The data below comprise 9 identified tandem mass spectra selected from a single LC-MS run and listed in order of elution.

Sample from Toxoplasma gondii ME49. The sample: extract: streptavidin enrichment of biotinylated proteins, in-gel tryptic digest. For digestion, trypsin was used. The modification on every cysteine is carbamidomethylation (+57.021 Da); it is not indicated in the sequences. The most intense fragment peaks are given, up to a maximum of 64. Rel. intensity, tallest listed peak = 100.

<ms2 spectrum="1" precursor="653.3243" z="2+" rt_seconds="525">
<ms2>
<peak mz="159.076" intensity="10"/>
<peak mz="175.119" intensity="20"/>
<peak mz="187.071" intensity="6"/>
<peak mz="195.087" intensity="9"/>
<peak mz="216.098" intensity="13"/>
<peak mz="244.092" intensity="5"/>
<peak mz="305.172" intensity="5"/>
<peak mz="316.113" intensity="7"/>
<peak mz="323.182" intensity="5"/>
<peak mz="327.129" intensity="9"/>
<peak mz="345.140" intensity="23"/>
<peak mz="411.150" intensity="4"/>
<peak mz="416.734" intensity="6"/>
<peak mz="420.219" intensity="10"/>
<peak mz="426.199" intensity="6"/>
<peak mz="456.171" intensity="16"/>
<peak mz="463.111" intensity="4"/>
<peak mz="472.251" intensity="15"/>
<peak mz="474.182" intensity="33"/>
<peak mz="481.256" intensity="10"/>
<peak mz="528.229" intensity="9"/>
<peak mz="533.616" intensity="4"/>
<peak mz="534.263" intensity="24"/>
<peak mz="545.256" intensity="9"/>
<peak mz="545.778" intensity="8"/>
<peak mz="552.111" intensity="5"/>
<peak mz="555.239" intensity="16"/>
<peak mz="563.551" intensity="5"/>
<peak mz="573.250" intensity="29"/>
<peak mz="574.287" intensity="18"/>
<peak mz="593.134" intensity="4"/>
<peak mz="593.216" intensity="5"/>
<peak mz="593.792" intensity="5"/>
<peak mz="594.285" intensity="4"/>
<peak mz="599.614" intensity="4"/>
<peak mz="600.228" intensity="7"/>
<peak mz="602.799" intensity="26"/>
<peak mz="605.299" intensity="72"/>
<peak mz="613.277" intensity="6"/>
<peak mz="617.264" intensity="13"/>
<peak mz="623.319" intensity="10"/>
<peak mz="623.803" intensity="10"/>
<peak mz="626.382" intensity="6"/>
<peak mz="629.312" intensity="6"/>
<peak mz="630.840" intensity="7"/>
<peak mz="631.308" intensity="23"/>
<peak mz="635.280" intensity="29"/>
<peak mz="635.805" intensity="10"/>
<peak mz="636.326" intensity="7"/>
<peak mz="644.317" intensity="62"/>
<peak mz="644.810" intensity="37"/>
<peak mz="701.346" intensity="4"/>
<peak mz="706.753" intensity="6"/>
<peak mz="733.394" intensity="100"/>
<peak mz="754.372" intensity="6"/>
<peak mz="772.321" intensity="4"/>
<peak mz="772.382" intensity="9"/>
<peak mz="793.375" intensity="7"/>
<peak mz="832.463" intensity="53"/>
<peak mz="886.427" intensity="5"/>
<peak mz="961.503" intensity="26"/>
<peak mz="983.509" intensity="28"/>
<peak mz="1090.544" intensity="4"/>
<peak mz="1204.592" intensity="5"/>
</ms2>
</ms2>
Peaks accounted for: 159.08 b2; 175.12 y1; 187.07 int. GE; 216.10 b3; 244.09 int. GGE; 316.11 int. GEE; 327.13 b4-H2O; 345.14 b4; 416.73 y8 2+; 420.22 y4; 456.17 b5-H2O; 472.25 y9-H2O 2+; 474.18 b5; 481.26 y9 2+; 534.26 y5; 545.26 a6; 545.78 y10 2+; 555.24 b6-H2O; 573.25 b6; 574.29 y11 2+; 593.79 y12-H2O 2+; 594.29 y12-NH3 2+; 602.80 y12 2+; 605.30 y6; 644.32 precursor-H2O 2+; 644.81 precursor-NH3 2+; 701.35 b7; 733.39 y7; 754.37 b8-H2O; 772.38 b8; 832.46 y8; 886.43 b9; 961.50 y9; 1090.54 y10; 1204.59 y12
Putative IDs:
- TGGEEVKANSASR: very strong, 99%

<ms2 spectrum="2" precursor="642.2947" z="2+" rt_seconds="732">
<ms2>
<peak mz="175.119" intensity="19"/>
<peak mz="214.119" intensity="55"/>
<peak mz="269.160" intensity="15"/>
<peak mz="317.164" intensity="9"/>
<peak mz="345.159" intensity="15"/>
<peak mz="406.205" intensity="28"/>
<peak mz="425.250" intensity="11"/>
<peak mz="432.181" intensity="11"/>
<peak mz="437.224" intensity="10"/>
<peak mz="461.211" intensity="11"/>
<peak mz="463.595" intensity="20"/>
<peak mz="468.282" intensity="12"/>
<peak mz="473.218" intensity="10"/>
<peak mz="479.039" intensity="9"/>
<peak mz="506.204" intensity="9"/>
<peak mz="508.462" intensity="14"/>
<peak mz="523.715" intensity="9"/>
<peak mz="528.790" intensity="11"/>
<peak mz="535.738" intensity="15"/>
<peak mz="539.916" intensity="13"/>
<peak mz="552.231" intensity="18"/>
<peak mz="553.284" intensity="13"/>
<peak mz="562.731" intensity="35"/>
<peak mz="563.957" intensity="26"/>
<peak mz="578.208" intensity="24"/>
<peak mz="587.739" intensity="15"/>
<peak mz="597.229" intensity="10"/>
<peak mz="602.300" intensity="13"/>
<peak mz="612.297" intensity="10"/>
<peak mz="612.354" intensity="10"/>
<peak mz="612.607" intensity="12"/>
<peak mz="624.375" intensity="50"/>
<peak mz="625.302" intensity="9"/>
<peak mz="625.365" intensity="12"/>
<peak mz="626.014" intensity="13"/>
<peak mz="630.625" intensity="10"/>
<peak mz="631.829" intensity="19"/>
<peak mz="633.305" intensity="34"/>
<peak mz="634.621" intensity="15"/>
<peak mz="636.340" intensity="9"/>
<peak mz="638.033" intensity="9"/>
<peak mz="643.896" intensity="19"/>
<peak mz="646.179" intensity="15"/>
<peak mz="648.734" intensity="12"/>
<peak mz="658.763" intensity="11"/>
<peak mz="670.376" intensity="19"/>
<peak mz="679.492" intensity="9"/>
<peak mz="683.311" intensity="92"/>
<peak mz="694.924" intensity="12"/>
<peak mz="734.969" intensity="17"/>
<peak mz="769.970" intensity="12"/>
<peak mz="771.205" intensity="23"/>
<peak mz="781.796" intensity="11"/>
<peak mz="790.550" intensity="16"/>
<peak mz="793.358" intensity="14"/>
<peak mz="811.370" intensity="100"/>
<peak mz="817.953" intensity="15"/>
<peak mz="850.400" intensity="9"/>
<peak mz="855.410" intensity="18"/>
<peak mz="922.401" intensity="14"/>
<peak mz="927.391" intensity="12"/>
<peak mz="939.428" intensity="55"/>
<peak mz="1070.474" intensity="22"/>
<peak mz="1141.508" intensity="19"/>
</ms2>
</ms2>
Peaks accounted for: 175.12 y1; 214.12 b3; 317.16 a4; 345.16 b4; 406.21 y4; 461.21 y9-H2O 2+; 473.22 b5; 535.74 y10 2+; 683.31 y7; 793.36 y8-H2O; 811.37 y8; 922.40 y9-NH3; 939.43 y9; 1070.47 y10; 1141.51 y11
Putative IDs:
- AAAMQQGGYGSSR: very strong, 99%

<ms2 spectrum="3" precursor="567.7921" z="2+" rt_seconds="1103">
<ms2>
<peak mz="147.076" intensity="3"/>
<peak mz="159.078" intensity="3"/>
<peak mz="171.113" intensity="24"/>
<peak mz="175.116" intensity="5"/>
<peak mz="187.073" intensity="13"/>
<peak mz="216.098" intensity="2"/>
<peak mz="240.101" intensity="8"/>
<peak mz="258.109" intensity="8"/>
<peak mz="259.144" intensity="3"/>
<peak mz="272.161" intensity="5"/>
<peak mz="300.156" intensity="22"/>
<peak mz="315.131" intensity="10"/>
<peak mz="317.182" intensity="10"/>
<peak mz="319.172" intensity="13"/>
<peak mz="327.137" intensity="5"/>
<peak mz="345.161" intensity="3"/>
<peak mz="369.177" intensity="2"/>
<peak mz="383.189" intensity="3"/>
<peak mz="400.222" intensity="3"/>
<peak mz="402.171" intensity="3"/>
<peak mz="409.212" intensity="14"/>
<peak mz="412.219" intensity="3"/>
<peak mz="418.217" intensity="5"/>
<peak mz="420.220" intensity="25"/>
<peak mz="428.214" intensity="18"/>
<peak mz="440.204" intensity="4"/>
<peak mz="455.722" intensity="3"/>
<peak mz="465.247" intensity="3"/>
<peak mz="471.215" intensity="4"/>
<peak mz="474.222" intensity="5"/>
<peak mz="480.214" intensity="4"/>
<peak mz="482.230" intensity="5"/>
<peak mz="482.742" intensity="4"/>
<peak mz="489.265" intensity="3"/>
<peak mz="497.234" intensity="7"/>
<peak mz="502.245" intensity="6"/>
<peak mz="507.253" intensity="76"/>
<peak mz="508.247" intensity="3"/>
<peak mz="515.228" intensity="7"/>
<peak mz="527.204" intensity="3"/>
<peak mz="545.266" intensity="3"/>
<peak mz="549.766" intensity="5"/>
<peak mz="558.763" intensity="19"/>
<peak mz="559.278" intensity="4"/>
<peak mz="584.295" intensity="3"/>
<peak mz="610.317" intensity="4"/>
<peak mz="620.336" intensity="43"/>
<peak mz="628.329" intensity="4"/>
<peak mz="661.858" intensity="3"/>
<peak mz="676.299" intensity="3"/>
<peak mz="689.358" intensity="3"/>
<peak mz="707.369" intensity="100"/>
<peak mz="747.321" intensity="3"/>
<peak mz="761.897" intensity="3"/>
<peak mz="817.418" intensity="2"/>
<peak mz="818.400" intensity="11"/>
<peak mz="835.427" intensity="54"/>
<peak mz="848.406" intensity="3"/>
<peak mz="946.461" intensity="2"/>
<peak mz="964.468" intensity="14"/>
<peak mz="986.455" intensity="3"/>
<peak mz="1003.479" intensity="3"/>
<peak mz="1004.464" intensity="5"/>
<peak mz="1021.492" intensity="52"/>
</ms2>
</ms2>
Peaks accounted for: 159.08 int. TG; 171.11 b2; 175.12 y1; 187.07 int. GE; 216.10 int. QS; 258.11 int. EQ; 272.16 a3; 300.16 b3; 315.13 int. GEQ; 319.17 y3; 400.22 a4; 409.21 y8-H2O 2+; 418.22 y8 2+; 420.22 y4; 428.21 b4; 474.22 y9-NH3 2+; 482.74 y9 2+; 497.23 b5-H2O; 502.25 y10-H2O 2+; 507.25 y5; 559.28 precursor-NH3 2+; 610.32 b6-H2O; 620.34 y6; 628.33 b6; 689.36 y7-H2O; 707.37 y7; 817.42 y8-H2O; 818.40 y8-NH3; 835.43 y8; 946.46 y9-H2O; 964.47 y9; 1003.48 y10-H2O; 1004.46 y10-NH3; 1021.49 y10
Putative IDs:
- LGEQSLSTGSR: very strong, 99%

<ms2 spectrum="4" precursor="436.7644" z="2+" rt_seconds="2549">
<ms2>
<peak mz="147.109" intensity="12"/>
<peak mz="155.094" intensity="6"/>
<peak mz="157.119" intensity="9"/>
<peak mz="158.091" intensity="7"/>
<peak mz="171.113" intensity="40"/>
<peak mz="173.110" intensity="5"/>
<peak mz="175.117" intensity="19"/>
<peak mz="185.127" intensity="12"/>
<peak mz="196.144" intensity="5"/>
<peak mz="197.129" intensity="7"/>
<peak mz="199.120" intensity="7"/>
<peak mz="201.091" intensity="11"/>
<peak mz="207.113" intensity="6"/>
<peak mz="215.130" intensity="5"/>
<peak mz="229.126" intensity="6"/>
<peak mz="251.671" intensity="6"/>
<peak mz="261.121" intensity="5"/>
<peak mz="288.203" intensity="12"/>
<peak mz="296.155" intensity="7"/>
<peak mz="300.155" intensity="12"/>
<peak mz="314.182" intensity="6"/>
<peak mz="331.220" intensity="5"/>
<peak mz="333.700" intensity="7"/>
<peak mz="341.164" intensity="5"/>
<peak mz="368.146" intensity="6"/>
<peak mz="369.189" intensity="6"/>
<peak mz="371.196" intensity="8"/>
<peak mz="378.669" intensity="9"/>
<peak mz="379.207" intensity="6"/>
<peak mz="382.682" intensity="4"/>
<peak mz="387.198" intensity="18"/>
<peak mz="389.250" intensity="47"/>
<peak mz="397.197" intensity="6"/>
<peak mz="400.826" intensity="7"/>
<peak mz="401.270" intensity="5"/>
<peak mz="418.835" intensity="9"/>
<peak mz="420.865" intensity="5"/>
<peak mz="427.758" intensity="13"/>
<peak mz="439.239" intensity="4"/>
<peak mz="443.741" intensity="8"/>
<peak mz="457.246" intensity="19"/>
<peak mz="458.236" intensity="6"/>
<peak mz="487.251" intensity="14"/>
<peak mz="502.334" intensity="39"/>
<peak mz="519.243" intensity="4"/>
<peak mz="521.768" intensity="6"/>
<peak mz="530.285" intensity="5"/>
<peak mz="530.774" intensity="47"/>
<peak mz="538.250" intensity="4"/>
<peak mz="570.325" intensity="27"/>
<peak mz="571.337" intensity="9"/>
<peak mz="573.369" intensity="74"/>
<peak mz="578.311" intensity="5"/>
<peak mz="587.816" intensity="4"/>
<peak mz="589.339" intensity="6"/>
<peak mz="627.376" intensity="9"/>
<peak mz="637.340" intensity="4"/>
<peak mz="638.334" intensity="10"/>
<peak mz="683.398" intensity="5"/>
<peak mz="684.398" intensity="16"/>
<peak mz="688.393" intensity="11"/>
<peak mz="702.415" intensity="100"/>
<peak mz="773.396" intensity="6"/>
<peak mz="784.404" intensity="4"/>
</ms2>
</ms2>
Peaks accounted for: 158.09 y1-NH3; 171.11 b2; 175.12 y1; 185.13 int. AL; 251.67 y4 2+; 288.20 y2; 300.16 b3; 371.20 b4; 389.25 y3; 427.76 precursor-H2O 2+; 502.33 y4; 573.37 y5; 684.40 y6-H2O; 702.42 y6
Putative IDs:
- GLEALTLR: very strong, 99%

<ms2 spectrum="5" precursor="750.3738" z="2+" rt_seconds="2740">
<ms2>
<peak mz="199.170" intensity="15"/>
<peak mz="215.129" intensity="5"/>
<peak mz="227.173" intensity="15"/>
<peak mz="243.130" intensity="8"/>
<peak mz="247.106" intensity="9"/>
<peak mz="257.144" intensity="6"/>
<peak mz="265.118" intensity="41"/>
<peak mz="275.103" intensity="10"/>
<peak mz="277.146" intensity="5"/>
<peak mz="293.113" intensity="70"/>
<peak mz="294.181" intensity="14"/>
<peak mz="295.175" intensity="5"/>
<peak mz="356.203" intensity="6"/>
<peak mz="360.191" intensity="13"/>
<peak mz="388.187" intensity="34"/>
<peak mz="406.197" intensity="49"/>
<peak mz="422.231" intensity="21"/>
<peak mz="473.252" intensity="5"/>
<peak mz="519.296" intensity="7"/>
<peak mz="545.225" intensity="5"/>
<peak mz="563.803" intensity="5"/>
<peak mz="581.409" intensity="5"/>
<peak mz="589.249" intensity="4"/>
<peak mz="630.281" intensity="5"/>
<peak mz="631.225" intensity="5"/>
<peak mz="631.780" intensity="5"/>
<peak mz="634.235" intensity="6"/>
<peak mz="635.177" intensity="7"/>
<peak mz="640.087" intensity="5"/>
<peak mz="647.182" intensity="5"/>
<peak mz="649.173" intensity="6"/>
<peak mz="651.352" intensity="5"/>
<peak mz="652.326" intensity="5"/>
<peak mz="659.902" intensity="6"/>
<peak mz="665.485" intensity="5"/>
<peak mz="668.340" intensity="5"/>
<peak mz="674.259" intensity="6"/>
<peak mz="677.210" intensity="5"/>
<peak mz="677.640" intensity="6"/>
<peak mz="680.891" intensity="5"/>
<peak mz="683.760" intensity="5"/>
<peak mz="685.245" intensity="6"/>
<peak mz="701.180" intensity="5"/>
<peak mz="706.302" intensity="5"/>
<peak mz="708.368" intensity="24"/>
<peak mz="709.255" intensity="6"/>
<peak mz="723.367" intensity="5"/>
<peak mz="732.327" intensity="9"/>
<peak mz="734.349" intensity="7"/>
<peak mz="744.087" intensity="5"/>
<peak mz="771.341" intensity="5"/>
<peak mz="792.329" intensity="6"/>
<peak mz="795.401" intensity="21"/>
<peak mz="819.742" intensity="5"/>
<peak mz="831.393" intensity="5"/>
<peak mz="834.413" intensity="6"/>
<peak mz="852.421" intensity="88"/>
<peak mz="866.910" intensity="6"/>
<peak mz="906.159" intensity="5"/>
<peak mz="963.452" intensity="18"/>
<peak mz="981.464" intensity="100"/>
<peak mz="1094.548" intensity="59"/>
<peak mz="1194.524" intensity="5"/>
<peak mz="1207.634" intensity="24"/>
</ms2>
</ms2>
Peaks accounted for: 265.12 a2; 275.10 b2-H2O; 293.11 b2; 294.18 y2; 388.19 b3-H2O; 406.20 b3; 651.35 y6; 708.37 y7; 795.40 y8; 831.39 b8-H2O; 834.41 y9-H2O; 852.42 y9; 963.45 y10-H2O; 981.46 y10; 1094.55 y11; 1207.63 y12
Putative IDs:
- EYLLEGSGTQGAFK: very strong, 99%

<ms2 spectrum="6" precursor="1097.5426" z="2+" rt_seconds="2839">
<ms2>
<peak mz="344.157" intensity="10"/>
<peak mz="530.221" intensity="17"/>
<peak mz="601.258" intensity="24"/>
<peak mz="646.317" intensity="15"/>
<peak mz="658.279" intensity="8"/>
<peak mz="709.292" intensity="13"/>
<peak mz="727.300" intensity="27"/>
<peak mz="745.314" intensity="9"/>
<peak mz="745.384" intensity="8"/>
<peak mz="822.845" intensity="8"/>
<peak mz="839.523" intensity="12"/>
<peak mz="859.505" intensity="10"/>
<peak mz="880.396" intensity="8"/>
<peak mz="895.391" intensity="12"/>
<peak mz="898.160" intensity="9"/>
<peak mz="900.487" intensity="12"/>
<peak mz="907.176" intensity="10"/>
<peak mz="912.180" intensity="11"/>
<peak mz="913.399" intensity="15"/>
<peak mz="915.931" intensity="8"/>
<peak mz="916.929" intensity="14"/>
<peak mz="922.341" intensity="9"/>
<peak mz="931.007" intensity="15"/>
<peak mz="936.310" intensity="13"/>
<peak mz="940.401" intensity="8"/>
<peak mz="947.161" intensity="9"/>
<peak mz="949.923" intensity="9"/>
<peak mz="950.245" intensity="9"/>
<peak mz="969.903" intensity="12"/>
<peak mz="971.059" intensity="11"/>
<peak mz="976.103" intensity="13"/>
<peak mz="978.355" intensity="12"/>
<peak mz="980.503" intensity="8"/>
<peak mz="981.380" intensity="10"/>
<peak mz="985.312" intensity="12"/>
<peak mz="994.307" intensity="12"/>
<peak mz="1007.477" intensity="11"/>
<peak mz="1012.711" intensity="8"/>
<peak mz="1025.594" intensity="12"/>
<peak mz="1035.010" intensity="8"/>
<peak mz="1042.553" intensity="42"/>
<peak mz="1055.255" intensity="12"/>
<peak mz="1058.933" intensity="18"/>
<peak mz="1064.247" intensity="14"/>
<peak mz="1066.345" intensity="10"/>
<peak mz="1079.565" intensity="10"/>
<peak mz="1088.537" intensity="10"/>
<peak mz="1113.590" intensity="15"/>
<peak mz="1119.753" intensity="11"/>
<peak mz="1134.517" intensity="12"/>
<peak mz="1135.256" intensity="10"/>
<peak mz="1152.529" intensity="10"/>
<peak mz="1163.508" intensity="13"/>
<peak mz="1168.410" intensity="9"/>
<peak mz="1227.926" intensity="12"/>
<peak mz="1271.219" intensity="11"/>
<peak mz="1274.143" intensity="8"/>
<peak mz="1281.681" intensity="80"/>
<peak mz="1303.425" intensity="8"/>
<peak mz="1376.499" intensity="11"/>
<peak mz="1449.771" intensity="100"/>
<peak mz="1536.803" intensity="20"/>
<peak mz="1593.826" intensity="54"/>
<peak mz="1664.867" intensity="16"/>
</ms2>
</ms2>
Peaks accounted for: 344.16 y3-NH3; 530.22 b7; 601.26 b8; 646.32 y6; 658.28 b9; 727.30 b10-H2O; 745.31 b10; 745.38 y7; 895.39 b12-H2O; 913.40 b12; 1042.55 y10; 1088.54 precursor-H2O 2+; 1113.59 y11; 1134.52 b15-H2O; 1152.53 b15; 1281.68 y13; 1449.77 y15; 1536.80 y16; 1593.83 y17; 1664.87 y18
Putative IDs:
- AGADGSAAGSPAPAAPSIVGEVGER: strong, 90%

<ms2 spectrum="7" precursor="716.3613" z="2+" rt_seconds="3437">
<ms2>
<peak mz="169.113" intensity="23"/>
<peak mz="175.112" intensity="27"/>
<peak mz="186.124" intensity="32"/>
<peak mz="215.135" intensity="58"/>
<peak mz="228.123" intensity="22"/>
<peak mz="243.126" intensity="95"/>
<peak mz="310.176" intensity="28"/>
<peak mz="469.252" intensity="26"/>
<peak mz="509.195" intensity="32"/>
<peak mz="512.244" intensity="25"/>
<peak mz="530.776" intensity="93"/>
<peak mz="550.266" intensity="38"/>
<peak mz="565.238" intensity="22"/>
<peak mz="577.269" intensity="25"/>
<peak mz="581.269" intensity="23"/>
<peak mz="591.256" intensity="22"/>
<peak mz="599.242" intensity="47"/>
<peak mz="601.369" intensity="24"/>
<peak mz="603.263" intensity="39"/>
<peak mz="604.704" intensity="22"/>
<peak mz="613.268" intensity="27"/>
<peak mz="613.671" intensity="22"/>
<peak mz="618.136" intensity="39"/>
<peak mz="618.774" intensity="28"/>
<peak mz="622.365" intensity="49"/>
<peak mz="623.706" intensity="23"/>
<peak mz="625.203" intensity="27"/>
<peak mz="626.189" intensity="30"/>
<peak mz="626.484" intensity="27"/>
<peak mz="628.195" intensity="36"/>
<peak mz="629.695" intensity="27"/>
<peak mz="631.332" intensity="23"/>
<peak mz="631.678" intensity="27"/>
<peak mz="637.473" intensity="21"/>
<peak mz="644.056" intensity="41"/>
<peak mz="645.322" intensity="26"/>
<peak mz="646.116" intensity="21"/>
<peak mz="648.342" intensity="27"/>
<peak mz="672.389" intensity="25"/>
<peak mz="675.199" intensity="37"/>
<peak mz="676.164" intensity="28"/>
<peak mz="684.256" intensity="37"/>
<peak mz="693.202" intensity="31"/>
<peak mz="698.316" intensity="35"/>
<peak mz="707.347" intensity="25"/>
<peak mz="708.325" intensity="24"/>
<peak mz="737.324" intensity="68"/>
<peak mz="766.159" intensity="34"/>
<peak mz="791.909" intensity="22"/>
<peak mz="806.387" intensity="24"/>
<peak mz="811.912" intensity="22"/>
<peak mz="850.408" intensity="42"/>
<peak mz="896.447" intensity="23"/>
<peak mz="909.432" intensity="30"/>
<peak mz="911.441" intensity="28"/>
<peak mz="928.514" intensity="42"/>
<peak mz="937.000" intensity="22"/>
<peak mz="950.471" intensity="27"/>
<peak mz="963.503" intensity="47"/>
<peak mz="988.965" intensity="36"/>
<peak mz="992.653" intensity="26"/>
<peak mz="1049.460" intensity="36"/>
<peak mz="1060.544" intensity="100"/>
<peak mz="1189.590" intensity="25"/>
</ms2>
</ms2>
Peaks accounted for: 530.78 y9 2+; 737.32 y6; 850.41 y7; 1060.54 y9; 1189.59 y10
Putative IDs:
- LEEPLLDLSCSR: strong, 90%

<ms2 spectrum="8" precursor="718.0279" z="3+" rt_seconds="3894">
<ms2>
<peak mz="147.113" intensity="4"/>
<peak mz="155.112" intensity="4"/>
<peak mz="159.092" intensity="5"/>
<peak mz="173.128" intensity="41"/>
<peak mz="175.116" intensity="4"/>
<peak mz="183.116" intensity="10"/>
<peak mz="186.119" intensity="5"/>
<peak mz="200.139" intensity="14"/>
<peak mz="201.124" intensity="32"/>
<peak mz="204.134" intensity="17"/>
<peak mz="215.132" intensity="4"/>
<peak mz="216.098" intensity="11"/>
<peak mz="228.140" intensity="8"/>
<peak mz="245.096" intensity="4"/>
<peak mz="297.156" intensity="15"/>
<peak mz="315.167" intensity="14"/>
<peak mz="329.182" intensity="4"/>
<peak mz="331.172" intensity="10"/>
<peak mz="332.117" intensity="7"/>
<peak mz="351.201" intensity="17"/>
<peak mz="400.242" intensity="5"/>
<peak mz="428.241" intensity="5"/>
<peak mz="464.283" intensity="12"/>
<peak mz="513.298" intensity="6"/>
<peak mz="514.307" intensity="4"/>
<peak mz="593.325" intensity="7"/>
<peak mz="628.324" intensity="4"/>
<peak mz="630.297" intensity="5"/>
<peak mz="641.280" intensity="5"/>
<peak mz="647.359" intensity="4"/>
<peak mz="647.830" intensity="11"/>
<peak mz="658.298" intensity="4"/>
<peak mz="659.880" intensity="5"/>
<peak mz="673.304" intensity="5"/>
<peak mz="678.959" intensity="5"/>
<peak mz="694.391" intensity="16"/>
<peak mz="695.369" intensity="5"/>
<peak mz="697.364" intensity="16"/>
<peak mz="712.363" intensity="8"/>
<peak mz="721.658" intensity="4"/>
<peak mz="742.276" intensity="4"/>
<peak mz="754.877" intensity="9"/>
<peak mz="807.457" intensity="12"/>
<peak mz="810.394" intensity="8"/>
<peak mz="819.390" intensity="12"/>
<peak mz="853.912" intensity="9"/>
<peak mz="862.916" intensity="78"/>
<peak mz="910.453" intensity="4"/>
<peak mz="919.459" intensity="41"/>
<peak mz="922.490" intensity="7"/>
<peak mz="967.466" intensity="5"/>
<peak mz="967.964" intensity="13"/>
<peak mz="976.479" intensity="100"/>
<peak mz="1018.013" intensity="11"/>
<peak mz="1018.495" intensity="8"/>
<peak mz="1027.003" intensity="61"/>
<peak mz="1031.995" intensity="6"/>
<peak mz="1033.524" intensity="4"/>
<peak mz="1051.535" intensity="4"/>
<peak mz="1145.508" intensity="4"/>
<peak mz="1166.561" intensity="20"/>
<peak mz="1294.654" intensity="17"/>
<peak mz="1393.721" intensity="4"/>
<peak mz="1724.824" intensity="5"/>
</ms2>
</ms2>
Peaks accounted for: 147.11 y1; 173.13 a2; 183.12 b2-H2O; 201.12 b2; 204.13 y2; 216.10 int. TN; 297.16 b3-H2O; 315.17 b3; 329.18 int. TNL; 351.20 y3; 464.28 y4; 593.33 y5; 647.83 y11 2+; 673.30 b12 2+; 697.36 y12 2+; 754.88 y13 2+; 807.46 y7; 810.39 y14-H2O 2+; 853.91 y15-H2O 2+; 862.92 y15 2+; 910.45 y16-H2O 2+; 919.46 y16 2+; 922.49 y8; 967.47 y17-H2O 2+; 967.96 y17-NH3 2+; 976.48 y17 2+; 1018.50 y18-NH3 2+; 1027.00 y18 2+; 1033.52 y9-H2O; 1051.54 y9; 1166.56 y10; 1294.65 y11; 1393.72 y12; 1724.82 y15
Putative IDs:
- VTNLSEDVKDEDLTELFGK: very strong, 99%

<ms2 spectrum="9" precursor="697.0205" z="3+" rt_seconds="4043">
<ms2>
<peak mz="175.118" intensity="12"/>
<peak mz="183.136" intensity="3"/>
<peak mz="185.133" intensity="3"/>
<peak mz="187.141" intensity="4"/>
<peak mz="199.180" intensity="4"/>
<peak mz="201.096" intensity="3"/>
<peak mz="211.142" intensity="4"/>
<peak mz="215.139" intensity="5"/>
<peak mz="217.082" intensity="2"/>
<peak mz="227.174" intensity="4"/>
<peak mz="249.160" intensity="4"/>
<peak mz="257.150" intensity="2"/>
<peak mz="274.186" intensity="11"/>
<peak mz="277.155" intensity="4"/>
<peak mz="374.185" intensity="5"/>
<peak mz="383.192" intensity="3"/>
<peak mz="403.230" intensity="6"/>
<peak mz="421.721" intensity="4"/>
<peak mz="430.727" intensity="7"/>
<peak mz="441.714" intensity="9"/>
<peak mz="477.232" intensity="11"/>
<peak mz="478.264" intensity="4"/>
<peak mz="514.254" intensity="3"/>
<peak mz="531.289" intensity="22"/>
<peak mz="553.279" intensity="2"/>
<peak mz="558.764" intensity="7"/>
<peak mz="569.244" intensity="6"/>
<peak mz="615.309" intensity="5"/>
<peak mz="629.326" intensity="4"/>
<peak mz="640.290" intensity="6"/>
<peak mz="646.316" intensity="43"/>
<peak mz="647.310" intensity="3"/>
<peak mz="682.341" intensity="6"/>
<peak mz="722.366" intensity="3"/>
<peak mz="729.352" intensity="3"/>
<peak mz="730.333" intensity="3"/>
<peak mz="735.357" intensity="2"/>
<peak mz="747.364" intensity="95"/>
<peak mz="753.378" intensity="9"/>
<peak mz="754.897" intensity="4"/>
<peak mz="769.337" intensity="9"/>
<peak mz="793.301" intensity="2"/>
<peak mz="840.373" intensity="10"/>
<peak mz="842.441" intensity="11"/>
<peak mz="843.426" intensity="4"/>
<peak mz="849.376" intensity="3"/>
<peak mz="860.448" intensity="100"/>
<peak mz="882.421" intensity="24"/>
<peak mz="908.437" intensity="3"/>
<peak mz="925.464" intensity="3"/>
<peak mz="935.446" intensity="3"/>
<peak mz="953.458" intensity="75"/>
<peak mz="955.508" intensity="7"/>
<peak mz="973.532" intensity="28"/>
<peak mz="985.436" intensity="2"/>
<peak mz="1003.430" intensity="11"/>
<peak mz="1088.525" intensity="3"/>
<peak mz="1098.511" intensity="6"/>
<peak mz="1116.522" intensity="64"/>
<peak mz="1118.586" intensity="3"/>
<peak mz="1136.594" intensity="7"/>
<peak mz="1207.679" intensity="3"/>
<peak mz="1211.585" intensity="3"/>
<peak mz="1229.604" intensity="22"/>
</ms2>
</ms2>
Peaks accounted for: 175.12 y1; 199.18 int. IL-CO; 211.14 b2; 215.14 int. LT; 217.08 int. TD; 227.17 int. IL; 249.16 int. YI-CO; 274.19 y2; 277.16 int. YI; 374.19 y6 2+; 383.19 int. PLGD; 403.23 y3; 421.72 y7-H2O 2+; 430.73 y7 2+; 477.23 int. EAYI; 478.26 b5-H2O; 531.29 y4; 646.32 y5; 682.34 b7; 729.35 y6-H2O; 730.33 y6-NH3; 747.36 y6; 753.38 b8; 842.44 y7-H2O; 843.43 y7-NH3; 860.45 y7; 882.42 b9; 925.46 a10; 935.45 b10-H2O; 953.46 b10; 973.53 y8; 1088.53 a11; 1098.51 b11-H2O; 1116.52 b11; 1118.59 y9-H2O; 1136.59 y9; 1211.59 b12-H2O; 1229.60 b12
Putative IDs:
- IPLGDGEAEAYILTDQEVR: very strong, 98%